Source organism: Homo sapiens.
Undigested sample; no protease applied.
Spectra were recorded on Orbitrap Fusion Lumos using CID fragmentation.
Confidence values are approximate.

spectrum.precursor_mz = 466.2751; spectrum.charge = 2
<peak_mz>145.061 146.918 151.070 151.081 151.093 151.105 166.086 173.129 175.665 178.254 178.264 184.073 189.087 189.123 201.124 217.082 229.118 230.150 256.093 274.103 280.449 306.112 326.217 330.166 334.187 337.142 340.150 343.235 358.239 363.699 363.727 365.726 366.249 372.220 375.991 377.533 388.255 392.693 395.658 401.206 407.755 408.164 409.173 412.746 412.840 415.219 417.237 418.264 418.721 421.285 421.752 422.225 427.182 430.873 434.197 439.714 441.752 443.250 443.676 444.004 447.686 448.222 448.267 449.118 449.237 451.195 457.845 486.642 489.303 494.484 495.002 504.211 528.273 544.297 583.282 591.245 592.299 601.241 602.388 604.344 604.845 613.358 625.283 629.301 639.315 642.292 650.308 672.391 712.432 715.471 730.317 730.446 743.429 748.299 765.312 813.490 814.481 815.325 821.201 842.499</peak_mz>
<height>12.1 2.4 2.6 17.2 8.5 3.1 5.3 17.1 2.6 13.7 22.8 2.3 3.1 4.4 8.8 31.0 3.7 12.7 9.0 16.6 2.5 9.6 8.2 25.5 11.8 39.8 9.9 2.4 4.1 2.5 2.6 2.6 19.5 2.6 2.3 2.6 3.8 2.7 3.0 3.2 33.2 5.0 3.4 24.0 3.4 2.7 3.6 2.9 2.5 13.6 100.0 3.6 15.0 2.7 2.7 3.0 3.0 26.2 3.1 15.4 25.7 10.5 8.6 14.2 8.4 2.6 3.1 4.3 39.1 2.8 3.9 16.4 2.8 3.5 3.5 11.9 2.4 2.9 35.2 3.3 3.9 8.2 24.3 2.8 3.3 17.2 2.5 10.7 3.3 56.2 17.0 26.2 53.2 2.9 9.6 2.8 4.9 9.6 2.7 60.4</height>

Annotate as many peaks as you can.
y2 189.12 | y4 388.26 | y5 489.30 | y6 602.39 | y7 715.47 | y7(2+) 358.24 | b2 217.08 | b3 330.17 | b4 443.25 | b5 544.30 | b6 672.39 | b7 743.43 | b7(2+) 372.22 | b8 842.50 | b8(2+) 421.75 | b8-H2O(2+) 412.75 | a2 189.09 | internal-TK 230.15 | internal-ITK 343.24

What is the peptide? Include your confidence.
SELITKAVA
Est. probability: 0.99

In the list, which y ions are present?
y2, y4, y5, y6 and y7.